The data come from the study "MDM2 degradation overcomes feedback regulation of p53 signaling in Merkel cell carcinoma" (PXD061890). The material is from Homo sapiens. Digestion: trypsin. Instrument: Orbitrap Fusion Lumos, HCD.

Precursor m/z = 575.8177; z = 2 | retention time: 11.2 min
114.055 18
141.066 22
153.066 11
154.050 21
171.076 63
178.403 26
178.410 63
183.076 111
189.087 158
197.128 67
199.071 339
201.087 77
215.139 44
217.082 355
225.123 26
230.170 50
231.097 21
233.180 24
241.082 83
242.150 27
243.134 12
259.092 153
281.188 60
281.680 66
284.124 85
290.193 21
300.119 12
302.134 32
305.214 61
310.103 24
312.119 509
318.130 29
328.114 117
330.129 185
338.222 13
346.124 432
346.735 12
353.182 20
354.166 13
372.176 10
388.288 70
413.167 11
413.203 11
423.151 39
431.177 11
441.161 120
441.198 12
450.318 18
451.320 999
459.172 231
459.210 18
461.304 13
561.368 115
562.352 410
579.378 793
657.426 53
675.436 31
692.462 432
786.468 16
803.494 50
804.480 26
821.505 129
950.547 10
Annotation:
- y1, 451.320
- y2, 579.378
- y3, 692.462
- y4, 821.505
- y5, 950.547
- b1, 114.055
- b2, 201.087
- b3, 330.129
- b4, 459.172
- y2-H2O, 561.368
- y2-NH3, 562.352
- y3-NH3, 675.436
- y4-H2O, 803.494
- y4-NH3, 804.480
- b2-H2O, 183.076
- b3-H2O, 312.119
- b4-H2O, 441.161
- a3, 302.134
- a4, 431.177
- internal-SE-CO, 189.087
- internal-SE-H2O, 199.071
- internal-EL-CO, 215.139
- internal-SE, 217.082
- internal-EL-H2O, 225.123
- internal-EE-CO, 231.097
- internal-EE-H2O, 241.082
- internal-LQ, 242.150
- internal-EL, 243.134
- internal-EE, 259.092
- internal-SEE-H2O, 328.114
- internal-SEE, 346.124
- internal-EEL-H2O, 354.166
- internal-EEL, 372.176
- internal-SEEL, 459.210
- cleaved tag, 305.214
Putative peptide: [Acetyl]-ASEELQK[TMTpro]
Match probability: 99%
Formula: C43[13C]7H84N10[15N]2O18 | Bond coverage: 6 of 6 | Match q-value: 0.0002 | Protein: Calcyclin-binding protein (CACYBP, Q9HB71) | Observed mass: 1149.621 Da | Residues whose order the peaks leave open: none